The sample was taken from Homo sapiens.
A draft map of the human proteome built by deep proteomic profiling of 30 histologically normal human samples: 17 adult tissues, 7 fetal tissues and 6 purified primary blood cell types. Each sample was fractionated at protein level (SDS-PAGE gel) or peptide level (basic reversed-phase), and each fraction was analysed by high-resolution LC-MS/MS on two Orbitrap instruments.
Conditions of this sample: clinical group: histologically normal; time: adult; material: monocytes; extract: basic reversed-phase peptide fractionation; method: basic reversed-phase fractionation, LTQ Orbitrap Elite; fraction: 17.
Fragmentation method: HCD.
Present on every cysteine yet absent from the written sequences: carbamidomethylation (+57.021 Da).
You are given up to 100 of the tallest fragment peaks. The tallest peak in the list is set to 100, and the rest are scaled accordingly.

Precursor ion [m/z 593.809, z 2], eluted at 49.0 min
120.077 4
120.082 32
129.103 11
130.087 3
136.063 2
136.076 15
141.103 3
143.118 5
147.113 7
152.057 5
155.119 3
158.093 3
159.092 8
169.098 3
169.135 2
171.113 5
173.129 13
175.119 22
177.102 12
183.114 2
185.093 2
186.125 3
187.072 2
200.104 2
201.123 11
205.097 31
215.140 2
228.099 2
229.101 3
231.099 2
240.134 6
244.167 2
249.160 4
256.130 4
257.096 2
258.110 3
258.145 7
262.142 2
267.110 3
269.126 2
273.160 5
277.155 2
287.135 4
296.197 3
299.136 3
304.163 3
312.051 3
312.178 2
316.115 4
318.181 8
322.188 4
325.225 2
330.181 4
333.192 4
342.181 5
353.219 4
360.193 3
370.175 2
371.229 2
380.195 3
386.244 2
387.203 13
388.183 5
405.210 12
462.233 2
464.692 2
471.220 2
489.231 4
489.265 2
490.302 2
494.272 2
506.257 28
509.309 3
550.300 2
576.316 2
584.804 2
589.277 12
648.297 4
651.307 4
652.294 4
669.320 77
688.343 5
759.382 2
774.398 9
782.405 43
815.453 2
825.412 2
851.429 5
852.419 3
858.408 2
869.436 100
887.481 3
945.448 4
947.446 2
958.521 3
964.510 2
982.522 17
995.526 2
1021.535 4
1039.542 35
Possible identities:
* FGLSLYTTER [0.99]
Molecular formula: C54H83N13O17 | Intensity explained: 72% | Bond coverage: 9 of 9 | Precursor neutral mass: 1185.603 Da | Residues the ladder does not order: none
Interpreted peaks:
175.119  y1 +R
304.163  y2 +E
506.257  y4 +TT
669.320  y5 +Y
869.436  y7 +SL
982.522  y8 +L
1039.542  y9 +G
205.097  b2 +FG
318.181  b3 +L
405.210  b4 +S
782.405  b7 +LYT
158.093  y1-17
287.135  y2-17
388.183  y3-17
489.231  y4-17
651.307  y5-18
652.294  y5-17
851.429  y7-18
964.510  y8-18
1021.535  y9-18
387.203  b4-18
177.102  a2
584.804  precursor-18^2
143.118  internal-GL-28
171.113  internal-GL
173.129  internal-LS-28
183.114  internal-LS-18
201.123  internal-LS
231.099  internal-TE
240.134  internal-GLS-18
249.160  internal-LY-28
258.145  internal-GLS
277.155  internal-LY
371.229  internal-GLSL
120.082  imm(F)
136.076  imm(Y)